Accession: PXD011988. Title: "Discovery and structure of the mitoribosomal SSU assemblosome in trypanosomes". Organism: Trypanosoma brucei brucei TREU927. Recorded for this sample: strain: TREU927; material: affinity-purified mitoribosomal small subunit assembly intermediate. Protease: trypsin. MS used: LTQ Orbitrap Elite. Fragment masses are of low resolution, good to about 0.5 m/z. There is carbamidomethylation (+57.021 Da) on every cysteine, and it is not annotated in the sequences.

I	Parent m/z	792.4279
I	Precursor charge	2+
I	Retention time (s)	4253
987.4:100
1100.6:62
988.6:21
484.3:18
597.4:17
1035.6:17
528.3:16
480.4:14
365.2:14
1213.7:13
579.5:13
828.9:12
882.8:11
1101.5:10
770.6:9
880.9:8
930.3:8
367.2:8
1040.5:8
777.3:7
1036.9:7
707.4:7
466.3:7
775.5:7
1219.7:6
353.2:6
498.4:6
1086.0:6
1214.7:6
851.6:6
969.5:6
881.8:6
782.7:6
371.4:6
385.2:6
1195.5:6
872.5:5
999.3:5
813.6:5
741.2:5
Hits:
  AVSLLLN[Deamidated]SWAYFAK, probability 0.98
Mods: deamidation on N7; Calculated monoisotopic mass: 1582.8395 Da; Mass error: +1.1 ppm; Backbone bonds with an ion: 7 of 13; Protein match: RNA-editing substrate-binding complex 7 protein domain-containing protein (Tb11.01.0880, Q384B4)
Peaks accounted for: 987.4 is y8, 1100.6 is y9, 988.6 is y8 iso1, 484.3 is b5, 597.4 is b6, 528.3 is y4, 365.2 is y3, 1213.7 is y10, 579.5 is b6-H2O, 1101.5 is y9 iso1, 707.4 is y12++, 466.3 is b5-H2O, 1219.7 is b11, 353.2 is b4-H2O, 1214.7 is y10 iso1, 969.5 is y8-H2O, 371.4 is b4, 872.5 is y7